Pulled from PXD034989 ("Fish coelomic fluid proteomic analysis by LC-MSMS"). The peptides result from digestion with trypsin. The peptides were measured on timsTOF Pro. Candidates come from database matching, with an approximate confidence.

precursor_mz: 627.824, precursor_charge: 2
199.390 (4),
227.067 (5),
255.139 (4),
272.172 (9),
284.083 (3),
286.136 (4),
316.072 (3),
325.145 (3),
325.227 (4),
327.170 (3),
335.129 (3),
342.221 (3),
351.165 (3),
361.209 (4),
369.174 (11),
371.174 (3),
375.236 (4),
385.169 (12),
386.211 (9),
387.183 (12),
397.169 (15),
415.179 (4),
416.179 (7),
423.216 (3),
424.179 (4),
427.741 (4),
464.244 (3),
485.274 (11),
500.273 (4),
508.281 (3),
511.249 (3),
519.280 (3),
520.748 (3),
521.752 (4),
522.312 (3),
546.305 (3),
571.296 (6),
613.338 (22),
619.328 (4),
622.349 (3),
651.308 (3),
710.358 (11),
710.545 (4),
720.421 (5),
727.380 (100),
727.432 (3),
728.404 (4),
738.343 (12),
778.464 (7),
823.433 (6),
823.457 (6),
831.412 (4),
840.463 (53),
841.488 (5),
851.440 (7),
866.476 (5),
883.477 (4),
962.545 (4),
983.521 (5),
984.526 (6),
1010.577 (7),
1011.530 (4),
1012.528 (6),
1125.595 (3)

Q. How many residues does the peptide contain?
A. Residue count: 11.

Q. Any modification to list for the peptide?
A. No.

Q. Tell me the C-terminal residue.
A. It is arginine (R).

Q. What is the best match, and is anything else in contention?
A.
1) EDGLINQVNPR (prob. 0.99)

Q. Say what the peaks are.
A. b2-H2O = 227.067, y2 = 272.172, b3-H2O = 284.083, int(DGL) = 286.136, y3 = 386.211, a4 = 387.183, b4-H2O = 397.169, b4 = 415.179, y5 = 613.338, y6-NH3 = 710.358, y6 = 727.380, y7-NH3 = 823.433, y7 = 840.463, y10 = 1125.595

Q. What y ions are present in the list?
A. y2, y3, y5, y6, y7 and y10.

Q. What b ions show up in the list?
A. b4.

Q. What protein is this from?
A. Growth arrest-specific 6 (gas6, A0A8C9YHX8, Sander lucioperca), residues 428 to 438.